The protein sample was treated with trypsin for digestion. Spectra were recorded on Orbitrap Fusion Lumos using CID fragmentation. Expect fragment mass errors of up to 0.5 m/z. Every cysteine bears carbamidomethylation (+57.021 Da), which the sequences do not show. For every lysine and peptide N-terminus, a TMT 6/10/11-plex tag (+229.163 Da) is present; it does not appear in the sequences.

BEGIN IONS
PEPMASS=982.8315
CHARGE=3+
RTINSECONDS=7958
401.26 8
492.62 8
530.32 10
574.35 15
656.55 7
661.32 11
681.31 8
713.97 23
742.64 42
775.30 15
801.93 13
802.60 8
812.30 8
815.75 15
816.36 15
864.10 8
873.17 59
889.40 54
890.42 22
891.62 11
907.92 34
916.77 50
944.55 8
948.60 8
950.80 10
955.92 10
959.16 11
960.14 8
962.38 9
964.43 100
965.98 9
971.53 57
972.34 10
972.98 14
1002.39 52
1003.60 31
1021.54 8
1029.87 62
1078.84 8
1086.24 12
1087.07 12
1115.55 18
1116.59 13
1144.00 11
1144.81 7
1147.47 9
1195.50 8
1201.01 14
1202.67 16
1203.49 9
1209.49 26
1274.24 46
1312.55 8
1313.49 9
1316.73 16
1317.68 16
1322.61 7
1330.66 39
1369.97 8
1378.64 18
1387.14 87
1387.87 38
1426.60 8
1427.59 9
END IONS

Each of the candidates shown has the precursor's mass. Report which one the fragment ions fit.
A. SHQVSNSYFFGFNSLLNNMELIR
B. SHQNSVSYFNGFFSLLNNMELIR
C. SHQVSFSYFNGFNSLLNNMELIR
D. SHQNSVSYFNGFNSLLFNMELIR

SHQVSFSYFNGFNSLLNNMELIR, option C. The counts of b and y ions that match are 23 for A, 17 for B, 25 for C and 10 for D.

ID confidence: very strong, 99%
Assignments: 1387.14 -> b22++ | 1029.87 -> b16++ | 873.17 -> b13++ | 889.40 -> y7 | 1002.39 -> y8 or b7 | 916.77 -> b14++ | 742.64 -> b11++ | 1209.49 -> b19++ | 713.97 -> b10++ | 890.42 -> y7 13C | 1115.55 -> y9 | 1202.67 -> y10 | 1316.73 -> y11 | 1317.68 -> y11 13C | 815.75 -> b12++ | 775.30 -> y6 | 972.98 -> y16++ or b15++ | 1116.59 -> y9 13C | 661.32 -> y5 | 1144.00 -> b18++ | 530.32 -> y4 | 1147.47 -> b8-H2O | 1203.49 -> y10 13C | 1313.49 -> b9 13C | 1312.55 -> b9 | 864.10 -> b13-H2O++ | 1426.60 -> b10 | 681.31 -> b4 | 401.26 -> y3